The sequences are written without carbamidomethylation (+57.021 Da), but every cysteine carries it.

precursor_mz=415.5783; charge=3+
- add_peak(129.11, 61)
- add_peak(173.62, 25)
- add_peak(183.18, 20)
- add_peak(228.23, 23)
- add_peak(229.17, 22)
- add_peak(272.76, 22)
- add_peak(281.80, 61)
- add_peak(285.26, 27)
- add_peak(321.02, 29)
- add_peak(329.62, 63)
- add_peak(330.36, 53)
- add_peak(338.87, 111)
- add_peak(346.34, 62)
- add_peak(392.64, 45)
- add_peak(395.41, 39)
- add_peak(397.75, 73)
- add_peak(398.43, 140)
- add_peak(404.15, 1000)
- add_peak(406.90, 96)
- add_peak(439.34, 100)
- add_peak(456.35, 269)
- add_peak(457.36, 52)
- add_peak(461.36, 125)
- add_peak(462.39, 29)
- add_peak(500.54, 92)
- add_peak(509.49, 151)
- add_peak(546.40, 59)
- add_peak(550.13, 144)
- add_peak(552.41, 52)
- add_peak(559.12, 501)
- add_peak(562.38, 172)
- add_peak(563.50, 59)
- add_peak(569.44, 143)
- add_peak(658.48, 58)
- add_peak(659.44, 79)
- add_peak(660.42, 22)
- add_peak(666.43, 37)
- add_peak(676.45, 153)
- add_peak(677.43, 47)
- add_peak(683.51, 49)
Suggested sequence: KVEVINTDAKK - 99%
Modifications: none
Calculated monoisotopic mass: 1243.7136 Da
Error: -0.4 ppm
Intensity explained: 60%
Backbone bonds with an ion: 7 of 10
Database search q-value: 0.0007
From protein: Uncharacterized protein (NWMN_1323, A0A0H3K8I5)
Residues: 14-24
Species: Staphylococcus aureus
Measured neutral mass: 1243.713 Da
Peaks accounted for: b2 at 228.23, y5²⁺ at 281.80, b5²⁺ at 285.26, y6²⁺ at 338.87, y3 at 346.34, y7²⁺ at 395.41, b4-NH3 at 439.34, b4 at 456.35, b4 13C at 457.36, y4 at 461.36, y4 13C at 462.39, y9-H2O²⁺ at 500.54, y9²⁺ at 509.49, b10²⁺ or y10-H2O²⁺ at 550.13, b5-NH3 at 552.41, y10²⁺ at 559.12, y5 at 562.38, y5 13C at 563.50, b5 at 569.44, y6-NH3 at 659.44, y6-NH3 13C at 660.42, b6-NH3 at 666.43, y6 at 676.45, y6 13C at 677.43, b6 at 683.51

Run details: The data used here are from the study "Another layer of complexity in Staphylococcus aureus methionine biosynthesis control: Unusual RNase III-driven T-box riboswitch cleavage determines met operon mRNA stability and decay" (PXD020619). The analysed material came from Staphylococcus aureus subsp. aureus str. Newman. Conditions of this sample: strain: Newman; material: cells; medium: chemically defined medium without methionine; treatment: methionine addition after methionine deprivation; dose: 10 mM methionine. Digestion protease: trypsin. Low-resolution MS/MS; allow 0.5 m/z on fragment masses.